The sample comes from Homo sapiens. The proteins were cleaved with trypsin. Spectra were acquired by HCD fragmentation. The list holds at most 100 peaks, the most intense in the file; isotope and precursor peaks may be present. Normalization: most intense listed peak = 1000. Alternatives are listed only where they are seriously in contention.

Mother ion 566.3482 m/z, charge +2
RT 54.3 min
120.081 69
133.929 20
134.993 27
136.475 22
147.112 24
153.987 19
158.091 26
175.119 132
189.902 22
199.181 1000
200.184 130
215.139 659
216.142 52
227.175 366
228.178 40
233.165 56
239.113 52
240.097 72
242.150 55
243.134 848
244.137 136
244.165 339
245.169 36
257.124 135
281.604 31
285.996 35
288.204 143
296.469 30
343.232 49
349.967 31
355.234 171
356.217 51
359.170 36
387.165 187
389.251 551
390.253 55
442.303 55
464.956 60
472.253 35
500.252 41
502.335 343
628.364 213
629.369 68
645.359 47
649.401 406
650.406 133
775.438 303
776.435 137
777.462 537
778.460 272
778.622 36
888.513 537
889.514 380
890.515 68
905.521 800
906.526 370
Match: LIQQFLTLR [99%]
Formula: C53H90N14O13
Calculated monoisotopic mass: 1130.6812 Da
Precursor mass error: +0.6 ppm
Backbone bonds with an ion: 7 of 8
From protein: Phosphatidate cytidylyltransferase 2 (CDS2, O95674)
Taxon: Homo sapiens
Order taken from the database: none
Labelled peaks:
120.081: immonium F
158.091: y1-NH3+
175.119: y1+
199.181: a2+
200.184: a2+ isotope
215.139: LT internal
216.142: LT internal isotope
227.175: b2+
228.178: b2+ isotope
242.150: IQ internal
257.124: QQ internal
288.204: y2+
355.234: b3+
389.251: y3+
390.253: y3+ isotope
502.335: y4+
649.401: y5+
650.406: y5+ isotope
777.462: y6+
778.460: y6+ isotope
905.521: y7+
906.526: y7+ isotope